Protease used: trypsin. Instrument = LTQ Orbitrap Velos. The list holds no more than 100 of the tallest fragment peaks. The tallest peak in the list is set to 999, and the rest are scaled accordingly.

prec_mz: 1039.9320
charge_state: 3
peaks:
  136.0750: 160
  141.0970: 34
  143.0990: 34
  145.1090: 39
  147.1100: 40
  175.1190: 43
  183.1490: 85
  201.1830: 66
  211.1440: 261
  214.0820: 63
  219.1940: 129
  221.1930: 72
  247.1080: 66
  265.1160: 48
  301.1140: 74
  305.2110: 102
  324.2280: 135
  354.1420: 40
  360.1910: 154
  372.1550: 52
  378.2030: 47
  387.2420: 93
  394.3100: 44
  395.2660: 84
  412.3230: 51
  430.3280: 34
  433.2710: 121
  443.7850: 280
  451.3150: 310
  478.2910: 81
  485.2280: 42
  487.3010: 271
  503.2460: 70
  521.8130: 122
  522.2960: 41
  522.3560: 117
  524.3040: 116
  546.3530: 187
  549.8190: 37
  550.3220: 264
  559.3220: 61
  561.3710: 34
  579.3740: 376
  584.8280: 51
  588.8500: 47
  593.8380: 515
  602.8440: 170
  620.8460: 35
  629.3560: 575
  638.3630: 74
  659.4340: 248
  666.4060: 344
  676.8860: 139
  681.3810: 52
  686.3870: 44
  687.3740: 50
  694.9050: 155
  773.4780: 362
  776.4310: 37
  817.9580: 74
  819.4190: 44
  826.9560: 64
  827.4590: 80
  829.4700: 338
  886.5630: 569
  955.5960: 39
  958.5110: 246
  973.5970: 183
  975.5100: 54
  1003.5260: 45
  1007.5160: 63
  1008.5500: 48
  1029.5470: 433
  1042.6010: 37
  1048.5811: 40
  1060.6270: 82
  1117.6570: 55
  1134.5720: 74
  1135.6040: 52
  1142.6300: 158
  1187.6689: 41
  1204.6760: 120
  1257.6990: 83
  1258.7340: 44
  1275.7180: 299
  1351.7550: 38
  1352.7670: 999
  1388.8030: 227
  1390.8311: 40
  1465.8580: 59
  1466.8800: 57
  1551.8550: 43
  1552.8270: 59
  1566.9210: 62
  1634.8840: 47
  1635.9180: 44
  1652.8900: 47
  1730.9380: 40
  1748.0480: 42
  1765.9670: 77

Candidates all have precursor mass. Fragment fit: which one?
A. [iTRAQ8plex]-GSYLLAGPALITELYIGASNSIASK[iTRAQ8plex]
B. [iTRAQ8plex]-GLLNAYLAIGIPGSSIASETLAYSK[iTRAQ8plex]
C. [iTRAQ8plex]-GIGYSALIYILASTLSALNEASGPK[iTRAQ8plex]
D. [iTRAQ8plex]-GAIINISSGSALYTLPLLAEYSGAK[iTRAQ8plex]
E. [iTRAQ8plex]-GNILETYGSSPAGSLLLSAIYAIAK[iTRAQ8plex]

The answer is D. Per candidate, the matched b and y ions number 1 for A, 2 for B, 1 for C, 24 for D and 2 for E.

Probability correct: 0.99
Marked peaks: 136.0750 -> immonium Y | 183.1490 -> internal-LP-CO | 211.1440 -> internal-LP | 247.1080 -> internal-YT-H2O | 265.1160 -> internal-YT | 305.2110 -> cleaved tag | 324.2280 -> internal-LPL | 360.1910 -> internal-LYT-H2O | 378.2030 -> internal-LYT | 395.2660 -> internal-PLLA | 433.2710 -> b2 | 451.3150 -> y1 | 522.3560 -> y2 | 524.3040 -> internal-PLLAE | 546.3530 -> b3 | 579.3740 -> y3 | 659.4340 -> b4 | 666.4060 -> y4 | 676.8860 -> y10^2+ | 773.4780 -> b5 | 829.4700 -> y5 | 886.5630 -> b6 | 955.5960 -> b7-H2O | 958.5110 -> y6 | 973.5970 -> b7 | 1029.5470 -> y7 | 1042.6010 -> b8-H2O | 1060.6270 -> b8 | 1117.6570 -> b9 | 1142.6300 -> y8 | 1204.6760 -> b10 | 1257.6990 -> b11-H2O | 1275.7180 -> b11 | 1352.7670 -> y10 | 1388.8030 -> b12 | 1465.8580 -> y11 | 1551.8550 -> b13 | 1634.8840 -> b14-H2O | 1652.8900 -> b14